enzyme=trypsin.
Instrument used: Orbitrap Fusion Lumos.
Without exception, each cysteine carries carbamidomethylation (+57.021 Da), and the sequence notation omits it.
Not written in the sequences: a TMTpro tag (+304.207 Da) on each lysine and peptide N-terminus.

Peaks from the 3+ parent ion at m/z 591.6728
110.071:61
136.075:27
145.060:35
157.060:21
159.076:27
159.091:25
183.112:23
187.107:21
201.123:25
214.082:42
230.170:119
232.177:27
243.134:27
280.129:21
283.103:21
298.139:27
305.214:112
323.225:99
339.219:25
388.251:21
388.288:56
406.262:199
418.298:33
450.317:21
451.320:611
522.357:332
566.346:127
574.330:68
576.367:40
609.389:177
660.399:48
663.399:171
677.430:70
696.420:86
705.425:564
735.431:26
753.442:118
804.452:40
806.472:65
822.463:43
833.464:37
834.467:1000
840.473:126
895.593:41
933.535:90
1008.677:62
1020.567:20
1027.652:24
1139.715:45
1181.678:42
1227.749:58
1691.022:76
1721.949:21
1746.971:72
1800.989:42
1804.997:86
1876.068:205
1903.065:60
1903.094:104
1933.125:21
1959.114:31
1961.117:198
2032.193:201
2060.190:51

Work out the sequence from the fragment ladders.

The precursor is at m/z 591.6728, its charge is 3+, and its neutral mass is 1771.997 Da.

y-ion ladder, read starting at the C-terminus, from H2O plus a proton (19.018):
y1 451.320: +432.302 = K(+304.21)
y2 522.357: +71.037 = A
y3 609.389: +87.032 = S
y4 696.420: +87.031 = S
y5 753.442: +57.022 = G
y6 840.473: +87.031 = S
y 1181.678: +341.205 = unidentified residues
Gap from the last y ion to MH+: 591.33 = possibly T + W, after taking off the terminal +304.21 (order not shown)

b series | from N-terminus | start H+ (1.007):
b1 406.262: +405.255 = T with the terminal +304.21
b3 705.425: +299.163 = possibly L/I + W (order not shown)
b4 834.467: +129.042 = E
b5 933.535: +99.068 = V
b6 1020.567: +87.032 = S

From b 406.262, y 1181.678 and the neutral mass: 186.07 = W
From b 705.425, y 1181.678 and the neutral mass: 113.09 = L/I

The match is TWIEVSGSSAK (calculated mass 1771.997 Da). The steps do not tell L from I, so the letters chosen there are not shown by the ladders.

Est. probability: 99%
Interpreted peaks: int(SG) 145.060 | int(SA) 159.076 | imm(W) 159.091 | int(VS) 187.107 | int(IE) 243.134 | intact tag 305.214 | b1 406.262 | y1 451.320 | y2 522.357 | b2-H2O 574.330 | y3 609.389 | a3 677.430 | y4 696.420 | b3 705.425 | y5-H2O 735.431 | y5 753.442 | a4 806.472 | y6-H2O 822.463 | b4 834.467 | y6 840.473 | b5 933.535 | b6 1020.567 | y9 1181.678